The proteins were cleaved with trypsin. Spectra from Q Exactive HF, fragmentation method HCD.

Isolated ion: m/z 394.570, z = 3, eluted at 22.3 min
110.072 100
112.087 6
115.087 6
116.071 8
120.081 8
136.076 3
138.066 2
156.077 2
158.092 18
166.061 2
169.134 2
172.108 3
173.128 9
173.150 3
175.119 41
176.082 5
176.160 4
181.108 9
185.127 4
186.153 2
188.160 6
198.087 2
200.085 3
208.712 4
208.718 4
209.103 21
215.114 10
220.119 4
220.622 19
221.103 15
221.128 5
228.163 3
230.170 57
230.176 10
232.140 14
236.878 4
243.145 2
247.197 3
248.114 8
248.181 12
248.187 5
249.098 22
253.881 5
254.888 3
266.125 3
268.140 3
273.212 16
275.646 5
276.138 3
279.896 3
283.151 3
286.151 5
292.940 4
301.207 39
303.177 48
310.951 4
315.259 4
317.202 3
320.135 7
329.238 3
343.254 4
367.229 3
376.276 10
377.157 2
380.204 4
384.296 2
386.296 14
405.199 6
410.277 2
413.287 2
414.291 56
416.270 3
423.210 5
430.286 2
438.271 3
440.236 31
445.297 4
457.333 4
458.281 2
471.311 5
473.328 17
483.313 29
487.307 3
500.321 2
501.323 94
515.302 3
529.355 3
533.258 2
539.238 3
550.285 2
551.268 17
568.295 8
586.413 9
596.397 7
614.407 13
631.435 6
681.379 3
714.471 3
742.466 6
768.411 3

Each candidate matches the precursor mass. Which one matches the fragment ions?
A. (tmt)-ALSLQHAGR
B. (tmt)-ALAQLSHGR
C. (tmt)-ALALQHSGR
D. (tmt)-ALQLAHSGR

Result: A, (tmt)-ALSLQHAGR. Tally of matched b and y ions: 13 for A, 5 for B, 5 for C and 5 for D.

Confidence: 99%
Ion assignments: immonium H = 110.07; immonium R-NH3 = 112.09; y1-NH3 = 158.09; y1 = 175.12; int HA-CO = 181.11; int HA = 209.10; y2-NH3 = 215.11; y4(2+) = 220.62; whole tag = 230.17; y2 = 232.14; int QH = 266.13; a1 = 273.21; y5-NH3(2+) = 276.14; y3-NH3 = 286.15; b1 = 301.21; y3 = 303.18; a2 = 386.30; b2 = 414.29; y4-NH3 = 423.21; y4 = 440.24; a3 = 473.33; b3-H2O = 483.31; b3 = 501.32; y5-NH3 = 551.27; y5 = 568.30; a4 = 586.41; b4-H2O = 596.40; b4 = 614.41; y6 = 681.38; a5 = 714.47; b5 = 742.47; y7 = 768.41